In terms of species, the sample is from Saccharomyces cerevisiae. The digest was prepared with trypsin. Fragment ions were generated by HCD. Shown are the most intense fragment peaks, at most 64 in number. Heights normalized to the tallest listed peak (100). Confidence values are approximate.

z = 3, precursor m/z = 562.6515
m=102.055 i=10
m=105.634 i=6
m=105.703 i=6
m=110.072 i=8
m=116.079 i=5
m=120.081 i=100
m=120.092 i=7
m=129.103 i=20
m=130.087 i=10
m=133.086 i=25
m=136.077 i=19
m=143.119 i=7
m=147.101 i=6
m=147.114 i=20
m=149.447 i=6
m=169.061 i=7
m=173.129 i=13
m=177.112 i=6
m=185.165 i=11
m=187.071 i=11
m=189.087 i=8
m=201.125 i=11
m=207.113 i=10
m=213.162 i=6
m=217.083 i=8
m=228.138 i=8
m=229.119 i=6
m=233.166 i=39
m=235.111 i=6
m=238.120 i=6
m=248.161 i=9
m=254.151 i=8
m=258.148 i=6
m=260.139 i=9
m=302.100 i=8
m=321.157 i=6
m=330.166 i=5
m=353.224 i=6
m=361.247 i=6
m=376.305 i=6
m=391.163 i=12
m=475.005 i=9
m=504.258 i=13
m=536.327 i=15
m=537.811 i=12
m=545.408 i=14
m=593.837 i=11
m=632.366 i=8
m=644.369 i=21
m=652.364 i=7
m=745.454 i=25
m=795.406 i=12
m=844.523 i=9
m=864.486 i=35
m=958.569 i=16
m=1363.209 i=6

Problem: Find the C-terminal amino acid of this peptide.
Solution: That is lysine (K).

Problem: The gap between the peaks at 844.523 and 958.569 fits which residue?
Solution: Between the peaks lies a gap of 114.046, matching asparagine (N), for which the residue mass is 114.043.

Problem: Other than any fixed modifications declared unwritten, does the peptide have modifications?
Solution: No, nothing to report.

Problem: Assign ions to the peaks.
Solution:
147.11	y1 +K
504.26	y4 +DLE
632.37	y5 +K
745.45	y6 +L
844.52	y7 +V
958.57	y8 +N
536.33	y9++ +L
593.84	y10++ +D
644.37	y11++ +T
187.07	b2 +EG
129.10	y1-H2O
130.09	y1-NH3
258.15	y2-H2O
169.06	b2-H2O
102.06	a1
330.17	int TDL

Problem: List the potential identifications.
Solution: EGIVTDLNVLKDLEK
Probability: 99%
Also possible: none

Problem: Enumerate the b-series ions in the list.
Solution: b2.

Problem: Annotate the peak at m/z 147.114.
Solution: Peak at m/z 147.114, assigned y1: the last residue (K), charge 1+.

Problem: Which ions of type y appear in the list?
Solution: y1, y4, y5, y6, y7, y8, y9, y10 and y11.